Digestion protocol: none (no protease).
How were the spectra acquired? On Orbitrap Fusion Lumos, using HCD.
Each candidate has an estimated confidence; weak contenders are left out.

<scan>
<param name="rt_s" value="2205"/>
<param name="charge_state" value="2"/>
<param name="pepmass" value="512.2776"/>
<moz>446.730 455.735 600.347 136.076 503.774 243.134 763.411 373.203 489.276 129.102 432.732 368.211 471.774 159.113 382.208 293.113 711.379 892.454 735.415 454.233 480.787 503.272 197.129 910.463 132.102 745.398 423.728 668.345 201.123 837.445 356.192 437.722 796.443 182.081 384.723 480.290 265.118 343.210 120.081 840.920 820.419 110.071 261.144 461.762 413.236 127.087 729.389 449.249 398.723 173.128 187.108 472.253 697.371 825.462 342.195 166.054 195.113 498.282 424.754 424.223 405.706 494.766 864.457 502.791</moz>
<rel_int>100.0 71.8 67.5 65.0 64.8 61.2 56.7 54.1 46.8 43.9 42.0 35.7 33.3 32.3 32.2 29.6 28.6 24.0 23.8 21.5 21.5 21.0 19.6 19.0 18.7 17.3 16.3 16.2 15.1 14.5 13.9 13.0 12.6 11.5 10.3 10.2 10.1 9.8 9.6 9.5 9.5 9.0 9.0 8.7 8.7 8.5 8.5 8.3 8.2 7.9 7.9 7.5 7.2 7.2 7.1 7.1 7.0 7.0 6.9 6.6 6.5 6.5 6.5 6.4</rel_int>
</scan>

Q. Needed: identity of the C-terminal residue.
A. It is leucine or isoleucine (L/I).

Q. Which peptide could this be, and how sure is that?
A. {"SVREKYEL": "secure, 99%"}

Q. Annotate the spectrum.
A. y1 = 132.102, y2 = 261.144, y6 = 837.445, b2 = 187.108, b3 = 343.210, b4 = 472.253, b5 = 600.347, b6 = 763.411, b6++ = 382.208, b7 = 892.454, b7++ = 446.730, y2-H2O = 243.134, y6-NH3 = 820.419, b6-H2O = 745.398, b6-H2O++ = 373.203, b7-H2O++ = 437.722, a2 = 159.113, a6 = 735.415, a7 = 864.457, precursor-H2O++ = 503.272, int YE-CO = 265.118, int YE = 293.113, imm(Y) = 136.076

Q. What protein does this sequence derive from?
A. Focal adhesion kinase 1 (PTK2, Q05397), residues 106 to 113.